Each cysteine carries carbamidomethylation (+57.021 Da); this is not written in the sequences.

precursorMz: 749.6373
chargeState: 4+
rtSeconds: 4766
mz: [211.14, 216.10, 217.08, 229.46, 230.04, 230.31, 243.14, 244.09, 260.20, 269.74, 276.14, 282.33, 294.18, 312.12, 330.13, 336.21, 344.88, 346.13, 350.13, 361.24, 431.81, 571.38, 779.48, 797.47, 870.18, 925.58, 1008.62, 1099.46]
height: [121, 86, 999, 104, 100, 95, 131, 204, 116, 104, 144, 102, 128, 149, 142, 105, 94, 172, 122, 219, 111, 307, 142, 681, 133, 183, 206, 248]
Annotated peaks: 211.14 is internal PI, 216.10 is internal DQ-CO, 217.08 is b2, 243.14 is internal LE, 244.09 is internal DQ, 260.20 is y2, 312.12 is internal EEA-H2O, 330.13 is internal EEA, 346.13 is b3, 361.24 is y3, 571.38 is y5, 797.47 is y7, 925.58 is y8, 1099.46 is b9
ID: SEEAEFYKDLLDQLELM[Oxidation]KPEPITIK 90%
Formula: C135H215N29O45S
Calculated mass: 2994.5148 Da
Mass error: +1.8 ppm
Share of listed intensity explained: 69%
Backbone bonds with an ion: 8 of 24
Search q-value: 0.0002
Protein match: Uncharacterized protein (RRG08_050156, A0AAE1ADZ3)
Order taken from the database: S1-E2, A4-D9, L10-M17, P19-E20, P21-I22, I24-K25

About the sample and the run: Organism of origin: Elysia crispata. Conditions of this sample: material: mucus; time: adult. Protein cleavage by trypsin. The mass spectrometer used was Q Exactive, with HCD as the fragmentation method.